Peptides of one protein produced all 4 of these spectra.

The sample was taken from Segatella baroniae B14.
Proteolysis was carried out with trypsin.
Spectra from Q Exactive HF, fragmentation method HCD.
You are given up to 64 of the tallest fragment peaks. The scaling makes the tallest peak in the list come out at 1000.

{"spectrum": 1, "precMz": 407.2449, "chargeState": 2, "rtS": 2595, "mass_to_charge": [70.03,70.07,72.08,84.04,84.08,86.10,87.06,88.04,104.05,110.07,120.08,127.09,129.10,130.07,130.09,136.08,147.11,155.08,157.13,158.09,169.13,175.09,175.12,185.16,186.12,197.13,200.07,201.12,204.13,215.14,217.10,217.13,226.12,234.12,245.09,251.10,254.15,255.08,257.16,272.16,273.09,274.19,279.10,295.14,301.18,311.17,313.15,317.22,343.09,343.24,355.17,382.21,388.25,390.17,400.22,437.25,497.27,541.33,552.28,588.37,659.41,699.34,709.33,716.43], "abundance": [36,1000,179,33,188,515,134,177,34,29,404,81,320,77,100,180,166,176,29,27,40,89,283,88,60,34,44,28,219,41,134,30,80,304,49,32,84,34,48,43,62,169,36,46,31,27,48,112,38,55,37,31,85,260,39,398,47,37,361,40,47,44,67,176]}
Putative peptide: PGASIALGK
Confidence: 0.99
What each peak is: [(147.11, "y1 +K"), (204.13, "y2 +G"), (317.22, "y3 +L"), (388.25, "y4 +A"), (588.37, "y6 +SI"), (659.41, "y7 +A"), (716.43, "y8 +G"), (155.08, "b2 +PG"), (226.12, "b3 +A"), (313.15, "b4 +S"), (497.27, "b6 +IA"), (129.10, "y1-H2O"), (130.09, "y1-NH3"), (186.12, "y2-H2O"), (295.14, "b4-H2O"), (127.09, "a2"), (254.15, "internal ASI-H2O"), (272.16, "internal ASI"), (70.07, "Imm-P"), (84.08, "Imm-K-NH3"), (86.10, "Imm-L/I")]

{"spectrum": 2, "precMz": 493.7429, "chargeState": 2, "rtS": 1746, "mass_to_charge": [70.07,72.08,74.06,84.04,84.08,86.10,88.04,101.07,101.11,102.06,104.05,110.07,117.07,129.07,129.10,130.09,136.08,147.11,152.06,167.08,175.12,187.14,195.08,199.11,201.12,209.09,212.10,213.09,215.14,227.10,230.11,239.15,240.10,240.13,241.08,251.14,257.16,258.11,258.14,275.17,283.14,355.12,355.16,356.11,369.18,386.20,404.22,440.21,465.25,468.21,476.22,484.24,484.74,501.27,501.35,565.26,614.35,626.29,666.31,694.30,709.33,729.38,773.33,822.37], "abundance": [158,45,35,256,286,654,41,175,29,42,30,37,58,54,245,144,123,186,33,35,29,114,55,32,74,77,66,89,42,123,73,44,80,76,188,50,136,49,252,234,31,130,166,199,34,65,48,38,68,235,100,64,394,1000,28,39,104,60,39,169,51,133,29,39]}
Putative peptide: QEDLPEQK
Confidence: 0.99
What each peak is: [(147.11, "y1 +K"), (275.17, "y2 +Q"), (404.22, "y3 +E"), (501.27, "y4 +P"), (251.14, "y4^2+"), (614.35, "y5 +L"), (729.38, "y6 +D"), (258.11, "b2 +QE"), (129.10, "y1-H2O"), (130.09, "y1-NH3"), (257.16, "y2-H2O"), (258.14, "y2-NH3"), (386.20, "y3-H2O"), (484.24, "y4-NH3"), (240.10, "b2-H2O"), (241.08, "b2-NH3"), (355.12, "b3-H2O"), (356.11, "b3-NH3"), (468.21, "b4-H2O"), (565.26, "b5-H2O"), (694.30, "b6-H2O"), (822.37, "b7-H2O"), (101.07, "a1"), (230.11, "a2"), (484.74, "p-H2O^2+"), (199.11, "internal PE-CO"), (209.09, "internal PE-H2O"), (227.10, "internal PE"), (355.16, "internal PEQ"), (70.07, "Imm-P"), (84.04, "Imm-E-H2O"), (84.08, "Imm-K-NH3"), (86.10, "Imm-L/I"), (88.04, "Imm-D"), (101.11, "Imm-K"), (102.06, "Imm-E")]

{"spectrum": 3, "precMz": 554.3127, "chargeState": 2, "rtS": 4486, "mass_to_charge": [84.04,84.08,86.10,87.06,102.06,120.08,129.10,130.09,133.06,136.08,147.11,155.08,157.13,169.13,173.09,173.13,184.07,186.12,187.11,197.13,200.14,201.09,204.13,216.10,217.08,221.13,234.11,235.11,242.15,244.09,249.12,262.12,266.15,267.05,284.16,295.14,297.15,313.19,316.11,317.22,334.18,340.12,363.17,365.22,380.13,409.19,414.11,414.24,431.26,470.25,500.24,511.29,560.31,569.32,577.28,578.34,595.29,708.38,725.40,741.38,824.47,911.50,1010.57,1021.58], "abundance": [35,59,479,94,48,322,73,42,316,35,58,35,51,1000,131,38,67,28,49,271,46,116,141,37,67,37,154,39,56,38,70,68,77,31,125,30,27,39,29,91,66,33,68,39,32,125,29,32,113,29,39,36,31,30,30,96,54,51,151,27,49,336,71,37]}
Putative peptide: PVSVFFNIGK
Confidence: 0.99
What each peak is: [(147.11, "y1 +K"), (204.13, "y2 +G"), (317.22, "y3 +I"), (431.26, "y4 +N"), (578.34, "y5 +F"), (725.40, "y6 +F"), (824.47, "y7 +V"), (911.50, "y8 +S"), (1010.57, "y9 +V"), (197.13, "b2 +PV"), (284.16, "b3 +S"), (129.10, "y1-H2O"), (130.09, "y1-NH3"), (186.12, "y2-H2O"), (187.11, "y2-NH3"), (414.24, "y4-NH3"), (708.38, "y6-NH3"), (266.15, "b3-H2O"), (365.22, "b4-H2O"), (169.13, "a2"), (262.12, "internal FN"), (295.14, "internal FF"), (334.18, "internal SVF"), (409.19, "internal FFN"), (84.08, "Imm-K-NH3"), (86.10, "Imm-L/I"), (87.06, "Imm-N"), (120.08, "Imm-F")]

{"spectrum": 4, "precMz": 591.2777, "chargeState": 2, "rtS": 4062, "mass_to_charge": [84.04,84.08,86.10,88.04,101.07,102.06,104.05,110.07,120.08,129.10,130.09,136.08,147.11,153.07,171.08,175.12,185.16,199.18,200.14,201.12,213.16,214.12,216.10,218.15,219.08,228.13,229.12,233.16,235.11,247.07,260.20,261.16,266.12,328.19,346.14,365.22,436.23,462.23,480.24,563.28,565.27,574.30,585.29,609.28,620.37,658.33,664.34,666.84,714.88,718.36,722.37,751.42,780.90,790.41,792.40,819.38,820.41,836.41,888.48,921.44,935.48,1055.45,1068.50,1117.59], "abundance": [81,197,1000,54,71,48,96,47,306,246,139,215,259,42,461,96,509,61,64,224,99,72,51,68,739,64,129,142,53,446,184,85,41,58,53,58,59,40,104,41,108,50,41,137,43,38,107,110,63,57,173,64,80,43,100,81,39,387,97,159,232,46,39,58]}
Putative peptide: DMVNLES(fo)FAK
Confidence: 0.90
What each peak is: [(147.11, "y1 +K"), (218.15, "y2 +A"), (365.22, "y3 +F"), (480.24, "y4 +S(fo)"), (609.28, "y5 +E"), (722.37, "y6 +L"), (836.41, "y7 +N"), (935.48, "y8 +V"), (247.07, "b2 +DM"), (346.14, "b3 +V"), (129.10, "y1-H2O"), (130.09, "y1-NH3"), (200.14, "y2-H2O"), (201.12, "y2-NH3"), (462.23, "y4-H2O"), (819.38, "y7-NH3"), (88.04, "a1"), (219.08, "a2"), (214.12, "internal VN"), (228.13, "internal NL"), (84.04, "Imm-E-H2O"), (84.08, "Imm-K-NH3"), (86.10, "Imm-L/I"), (102.06, "Imm-E"), (104.05, "Imm-M"), (120.08, "Imm-F")]

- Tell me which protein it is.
  Putative immunoreactive 42kD antigen PG33 (PBR_2058, D8DWM4).

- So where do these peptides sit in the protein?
  QEDLPEQK (20-27), PGASIALGK (72-80), PVSVFFNIGK (281-290), DMVNLESFAK (298-307).

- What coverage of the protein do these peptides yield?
  They account for 37 of the protein's 382 residues (10%).